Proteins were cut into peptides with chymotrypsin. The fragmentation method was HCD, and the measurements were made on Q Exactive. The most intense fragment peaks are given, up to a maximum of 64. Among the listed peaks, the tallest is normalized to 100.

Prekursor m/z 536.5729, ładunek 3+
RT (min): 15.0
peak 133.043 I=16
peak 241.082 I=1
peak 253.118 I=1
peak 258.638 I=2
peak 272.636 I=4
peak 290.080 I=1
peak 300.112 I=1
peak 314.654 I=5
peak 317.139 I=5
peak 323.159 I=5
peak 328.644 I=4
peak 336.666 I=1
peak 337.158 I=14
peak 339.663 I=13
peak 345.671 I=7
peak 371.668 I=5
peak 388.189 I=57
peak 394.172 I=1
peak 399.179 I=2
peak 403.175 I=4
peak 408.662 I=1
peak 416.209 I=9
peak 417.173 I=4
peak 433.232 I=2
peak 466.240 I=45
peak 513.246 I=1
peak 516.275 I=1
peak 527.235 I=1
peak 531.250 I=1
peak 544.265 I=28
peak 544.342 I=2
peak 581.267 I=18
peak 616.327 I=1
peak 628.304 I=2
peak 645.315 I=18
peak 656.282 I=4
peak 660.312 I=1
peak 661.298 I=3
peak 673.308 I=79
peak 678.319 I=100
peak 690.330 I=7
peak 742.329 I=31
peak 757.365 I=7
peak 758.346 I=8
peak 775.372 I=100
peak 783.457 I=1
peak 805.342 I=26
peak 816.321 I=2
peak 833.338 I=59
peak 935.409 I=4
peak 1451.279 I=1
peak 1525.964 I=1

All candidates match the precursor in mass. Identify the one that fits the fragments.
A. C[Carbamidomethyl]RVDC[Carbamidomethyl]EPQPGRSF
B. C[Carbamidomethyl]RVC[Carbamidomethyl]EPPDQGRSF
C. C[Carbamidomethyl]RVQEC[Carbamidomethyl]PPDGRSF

Chosen: C (C[Carbamidomethyl]RVQEC[Carbamidomethyl]PPDGRSF). For the b and y ions, the match counts are 4 for A, 4 for B and 16 for C.

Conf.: very high, 99%
Peak labels:
133.043 → a1
253.118 → y2
272.636 → b4^2
290.080 → internal EC[Carbamidomethyl]
300.112 → b2-17
317.139 → b2
328.644 → b5-17^2
337.158 → b5^2
339.663 → y6^2
388.189 → y7^2
399.179 → b3-17
408.662 → b6-17^2
416.209 → b3
417.173 → b6^2
466.240 → y4
527.235 → b4-17
544.265 → b4
581.267 → y5
645.315 → a5
656.282 → b5-17
660.312 → y6-18
661.298 → y6-17
673.308 → b5
678.319 → y6
757.365 → y7-18
758.346 → y7-17
775.372 → y7
805.342 → a6
833.338 → b6
935.409 → y8